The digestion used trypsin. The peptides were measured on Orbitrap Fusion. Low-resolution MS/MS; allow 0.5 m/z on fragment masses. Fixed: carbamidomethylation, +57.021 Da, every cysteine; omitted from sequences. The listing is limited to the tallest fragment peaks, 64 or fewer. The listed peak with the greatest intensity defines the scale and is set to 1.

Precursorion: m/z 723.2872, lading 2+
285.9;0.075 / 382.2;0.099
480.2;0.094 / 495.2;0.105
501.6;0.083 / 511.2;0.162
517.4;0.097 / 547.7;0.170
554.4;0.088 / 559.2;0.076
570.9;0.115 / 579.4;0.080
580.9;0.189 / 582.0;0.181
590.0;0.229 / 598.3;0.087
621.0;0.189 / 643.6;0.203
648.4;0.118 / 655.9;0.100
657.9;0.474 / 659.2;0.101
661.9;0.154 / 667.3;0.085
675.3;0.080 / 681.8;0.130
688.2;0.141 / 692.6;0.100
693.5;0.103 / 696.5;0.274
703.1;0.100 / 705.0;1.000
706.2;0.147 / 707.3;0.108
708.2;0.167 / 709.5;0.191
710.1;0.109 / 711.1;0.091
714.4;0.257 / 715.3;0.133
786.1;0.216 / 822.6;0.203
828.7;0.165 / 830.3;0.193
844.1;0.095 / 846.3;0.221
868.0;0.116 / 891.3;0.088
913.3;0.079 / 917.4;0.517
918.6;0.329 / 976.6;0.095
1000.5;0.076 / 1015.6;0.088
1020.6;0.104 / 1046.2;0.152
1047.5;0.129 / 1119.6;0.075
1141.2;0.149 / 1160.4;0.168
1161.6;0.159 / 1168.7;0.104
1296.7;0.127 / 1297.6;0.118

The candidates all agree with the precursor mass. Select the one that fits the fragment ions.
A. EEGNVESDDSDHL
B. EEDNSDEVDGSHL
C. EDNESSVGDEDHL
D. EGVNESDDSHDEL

Result: D, EGVNESDDSHDEL. The b and y ions that match come to 3 for A, 4 for B, 4 for C and 10 for D.

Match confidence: 99%
Peak identities: 285.9 -> b3+, 382.2 -> b4-H2O+, 495.2 -> y4-H2O+, 511.2 -> b5-H2O+, 580.9 -> y10++, 598.3 -> b6-H2O+, 657.9 -> b12++, 714.4 -> p-H2O++, 830.3 -> y7+, 846.3 -> b8+, 917.4 -> y8+, 1046.2 -> y9+, 1160.4 -> y10+